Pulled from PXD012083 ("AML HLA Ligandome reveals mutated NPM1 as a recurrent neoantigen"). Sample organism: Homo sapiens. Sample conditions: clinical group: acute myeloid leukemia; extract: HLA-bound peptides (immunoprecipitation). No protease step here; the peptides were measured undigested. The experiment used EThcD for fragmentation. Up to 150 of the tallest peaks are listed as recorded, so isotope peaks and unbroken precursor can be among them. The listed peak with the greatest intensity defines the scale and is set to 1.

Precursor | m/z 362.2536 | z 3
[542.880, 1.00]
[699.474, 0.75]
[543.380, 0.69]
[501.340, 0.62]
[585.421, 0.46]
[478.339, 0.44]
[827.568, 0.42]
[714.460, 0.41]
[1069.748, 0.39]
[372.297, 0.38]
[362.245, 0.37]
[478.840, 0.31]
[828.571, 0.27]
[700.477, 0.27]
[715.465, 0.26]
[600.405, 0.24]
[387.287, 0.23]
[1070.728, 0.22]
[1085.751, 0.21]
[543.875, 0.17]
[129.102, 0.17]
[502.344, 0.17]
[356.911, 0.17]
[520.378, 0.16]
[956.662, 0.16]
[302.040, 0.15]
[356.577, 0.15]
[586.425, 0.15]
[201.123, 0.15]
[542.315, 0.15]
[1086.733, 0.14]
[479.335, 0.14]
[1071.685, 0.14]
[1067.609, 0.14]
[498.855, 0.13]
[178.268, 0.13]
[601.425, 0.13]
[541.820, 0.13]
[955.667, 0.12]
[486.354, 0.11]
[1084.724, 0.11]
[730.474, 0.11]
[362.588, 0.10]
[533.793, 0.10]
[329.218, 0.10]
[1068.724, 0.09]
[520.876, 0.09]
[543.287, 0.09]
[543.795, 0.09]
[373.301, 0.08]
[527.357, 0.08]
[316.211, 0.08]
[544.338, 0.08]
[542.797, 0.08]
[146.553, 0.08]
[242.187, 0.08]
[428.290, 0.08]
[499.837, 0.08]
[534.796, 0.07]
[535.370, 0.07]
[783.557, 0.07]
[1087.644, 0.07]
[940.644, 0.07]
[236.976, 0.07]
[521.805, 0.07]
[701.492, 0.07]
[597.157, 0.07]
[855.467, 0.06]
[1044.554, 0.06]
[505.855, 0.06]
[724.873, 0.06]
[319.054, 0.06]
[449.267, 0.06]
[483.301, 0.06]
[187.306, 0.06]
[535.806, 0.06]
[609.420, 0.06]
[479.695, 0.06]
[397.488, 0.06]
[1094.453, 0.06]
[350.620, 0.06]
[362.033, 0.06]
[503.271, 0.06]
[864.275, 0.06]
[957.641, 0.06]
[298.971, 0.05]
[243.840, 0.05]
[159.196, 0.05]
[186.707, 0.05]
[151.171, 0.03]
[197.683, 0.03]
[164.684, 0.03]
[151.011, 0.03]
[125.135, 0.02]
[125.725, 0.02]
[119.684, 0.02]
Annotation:
y6 730.474
y8 956.662
z3 387.287
z4 486.354
z5 585.421
z6 714.460
z8 940.644
b2 242.187
c3 372.297
c4 501.340
c5 600.405
c6 699.474
c7 827.568
c8 955.667
c8++ 478.339
y1-H2O 129.102
z5+H 586.425
prec-NH3+++ 356.577
prec++ 542.880
prec-NH3+++ M+1 356.911
c3 M+1 373.301
c8++ M+1 478.840
c4 M+1 502.344
prec++ M+1 543.380
c6 M+1 700.477
z6 M+1 715.465
c7 M+1 828.571
Rank 1: KLIEVVKKK 99%
Precursor error: +0.9 ppm
Share of listed intensity explained: 56%
Cleavages seen: 8 of 8
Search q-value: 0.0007
Species: Homo sapiens